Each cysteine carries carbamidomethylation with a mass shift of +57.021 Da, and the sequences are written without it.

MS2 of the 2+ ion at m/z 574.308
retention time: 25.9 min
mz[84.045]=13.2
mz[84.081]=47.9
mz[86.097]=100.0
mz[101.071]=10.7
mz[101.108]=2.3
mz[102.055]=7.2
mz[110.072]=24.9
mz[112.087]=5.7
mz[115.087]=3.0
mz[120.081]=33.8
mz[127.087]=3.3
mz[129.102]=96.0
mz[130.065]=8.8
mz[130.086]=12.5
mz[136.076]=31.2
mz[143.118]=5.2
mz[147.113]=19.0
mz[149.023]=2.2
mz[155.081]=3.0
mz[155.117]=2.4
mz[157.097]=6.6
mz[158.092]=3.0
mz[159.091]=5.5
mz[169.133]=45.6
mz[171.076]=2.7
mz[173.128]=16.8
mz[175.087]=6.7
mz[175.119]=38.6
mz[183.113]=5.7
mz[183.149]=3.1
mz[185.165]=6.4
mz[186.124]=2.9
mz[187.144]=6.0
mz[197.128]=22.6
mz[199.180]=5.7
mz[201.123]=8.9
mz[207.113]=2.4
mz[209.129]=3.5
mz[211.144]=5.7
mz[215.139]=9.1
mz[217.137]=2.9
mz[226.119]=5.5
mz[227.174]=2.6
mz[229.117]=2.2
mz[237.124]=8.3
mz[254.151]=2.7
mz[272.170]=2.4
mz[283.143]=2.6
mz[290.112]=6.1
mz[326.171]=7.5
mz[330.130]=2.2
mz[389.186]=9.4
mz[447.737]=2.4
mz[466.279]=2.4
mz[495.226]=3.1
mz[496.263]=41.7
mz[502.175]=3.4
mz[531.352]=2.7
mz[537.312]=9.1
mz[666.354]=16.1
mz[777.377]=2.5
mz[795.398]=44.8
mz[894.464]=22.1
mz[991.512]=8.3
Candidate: (carb)-LPVEEAYKR
Certainty: 0.99
PTMs: carbamylation on the N-terminus
Intensity explained: 70%
Protein: Desmoplakin (DSP, P15924)
Species: Homo sapiens
Neutral mass: 1146.601 Da
Stretches of unproven order: Y7-K8
Peak annotations: 175.119 (y1); 466.279 (y3); 537.312 (y4); 666.354 (y5); 795.398 (y6); 894.464 (y7); 447.737 (y7 2+); 991.512 (y8); 496.263 (y8 2+); 157.097 (b1); 254.151 (b2); 158.092 (y1-NH3); 777.377 (y6-H2O); 129.102 (a1); 169.133 (int(PV-CO)); 197.128 (int(PV)); 201.123 (int(VE-CO)); 229.117 (int(VE)); 326.171 (int(PVE)); 330.130 (int(EEA)); 84.045 (imm E-H2O); 84.081 (imm K-NH3); 86.097 (imm L/I); 101.108 (imm K); 102.055 (imm E); 112.087 (imm R-NH3); 136.076 (imm Y)

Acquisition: Species: Homo sapiens. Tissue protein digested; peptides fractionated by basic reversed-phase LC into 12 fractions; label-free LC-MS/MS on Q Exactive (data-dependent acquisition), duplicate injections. The sample: material: lung tissue; clinical group: lung squamous cell carcinoma tumor; method: label-free LC-MS/MS, Q Exactive, basic reversed-phase fractionation; fraction: bRPLC fraction 07. enzyme=trypsin. Method used for fragmentation: HCD.